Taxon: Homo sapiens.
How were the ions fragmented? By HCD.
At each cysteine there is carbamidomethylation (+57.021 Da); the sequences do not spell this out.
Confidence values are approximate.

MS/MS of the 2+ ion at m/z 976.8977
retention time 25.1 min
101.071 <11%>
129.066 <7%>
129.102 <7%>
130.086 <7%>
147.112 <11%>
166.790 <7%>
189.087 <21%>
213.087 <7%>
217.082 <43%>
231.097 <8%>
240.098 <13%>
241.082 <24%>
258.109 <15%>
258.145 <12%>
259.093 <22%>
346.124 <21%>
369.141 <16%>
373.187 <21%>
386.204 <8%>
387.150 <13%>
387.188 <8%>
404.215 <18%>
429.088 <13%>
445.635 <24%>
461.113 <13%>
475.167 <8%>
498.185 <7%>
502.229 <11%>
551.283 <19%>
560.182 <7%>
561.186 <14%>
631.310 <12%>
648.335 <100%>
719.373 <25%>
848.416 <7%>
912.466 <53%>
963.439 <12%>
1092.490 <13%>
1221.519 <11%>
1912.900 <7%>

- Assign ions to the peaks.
    101.07 imm. Q
  129.10 y1-18
  130.09 y1-17
  147.11 y1
  189.09 a2
  217.08 b2
  231.10 int(EE-28)
  240.10 int(EQ-18)
  241.08 int(EE-18)
  258.11 int(EQ)
  258.15 y2-18
  259.09 int(EE)
  346.12 b3
  369.14 int(EEQ-18)
  373.19 int(PFQ)
  386.20 y3-18
  387.15 int(EEQ)
  387.19 y3-17
  404.22 y3
  475.17 b4
  502.23 int(PFQE)
  551.28 y4
  631.31 y5-17
  648.34 y5
  719.37 y6
  848.42 y7
  963.44 y8
  1092.49 y9
  1221.52 y10

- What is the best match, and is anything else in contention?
  #1 SEEEQEEEDEAPFQEK [very strong, 99%]

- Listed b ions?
  b2, b3 and b4.

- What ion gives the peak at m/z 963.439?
  m/z 963.439 corresponds to y8, i.e. the last 8 residues (DEAPFQEK), charge 1+.